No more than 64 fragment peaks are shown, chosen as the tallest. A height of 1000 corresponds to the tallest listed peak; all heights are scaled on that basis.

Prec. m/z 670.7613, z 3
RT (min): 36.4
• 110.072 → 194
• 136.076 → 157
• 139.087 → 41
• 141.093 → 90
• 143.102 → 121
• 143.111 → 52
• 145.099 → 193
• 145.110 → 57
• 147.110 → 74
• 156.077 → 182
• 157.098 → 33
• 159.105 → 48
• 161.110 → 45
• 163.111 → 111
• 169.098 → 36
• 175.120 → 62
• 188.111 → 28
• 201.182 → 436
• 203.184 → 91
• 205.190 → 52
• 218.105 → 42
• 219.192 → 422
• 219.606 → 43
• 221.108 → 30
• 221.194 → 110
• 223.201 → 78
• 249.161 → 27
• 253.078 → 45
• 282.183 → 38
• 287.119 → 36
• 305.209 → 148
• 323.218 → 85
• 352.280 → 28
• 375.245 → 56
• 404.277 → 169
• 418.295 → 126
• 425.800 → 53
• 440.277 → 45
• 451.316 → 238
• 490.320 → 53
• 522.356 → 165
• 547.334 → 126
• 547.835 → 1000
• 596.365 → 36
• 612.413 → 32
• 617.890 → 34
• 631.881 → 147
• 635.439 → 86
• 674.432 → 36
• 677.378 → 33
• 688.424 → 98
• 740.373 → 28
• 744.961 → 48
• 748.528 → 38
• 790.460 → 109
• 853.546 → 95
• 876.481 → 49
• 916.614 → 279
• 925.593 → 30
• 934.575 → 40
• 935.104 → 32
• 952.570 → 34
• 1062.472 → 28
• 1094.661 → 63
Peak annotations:
451.316 → y1
522.356 → y2
635.439 → y3
748.528 → y4
916.614 → y6
418.295 → b1
425.800 → b2^2
490.320 → b3^2
1094.661 → b4
547.835 → b4^2
596.365 → b5^2
631.881 → b6^2
688.424 → b7^2
744.961 → b8^2
282.183 → int PAL
677.378 → int K[+304.2054]ED
Candidate sequences:
1. [+304.2054]-LK[+304.2054]EDPALLAK[+304.2054] (confidence 99%)
Modifications: an iTRAQ 8-plex tag on the N-terminus, an iTRAQ 8-plex tag on K2 and an iTRAQ 8-plex tag on K10
Calculated mass: 2009.2653 Da
Precursor error: -1.6 ppm
Share of listed intensity explained: 38%
Backbone bonds with an ion: 9 of 9
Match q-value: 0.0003
Protein: Condensation domain-containing protein (C7M84_010484, A0A3R7MW89)
Measured neutral mass: 2009.262 Da
Residues the ladder does not order: none

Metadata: The sample was prepared from Penaeus vannamei. Sample details: material: hepatopancreas; treatment: white spot syndrome virus infection; time: 12 h post infection. Peptides were generated by digestion with trypsin. Spectrometer: Q Exactive HF.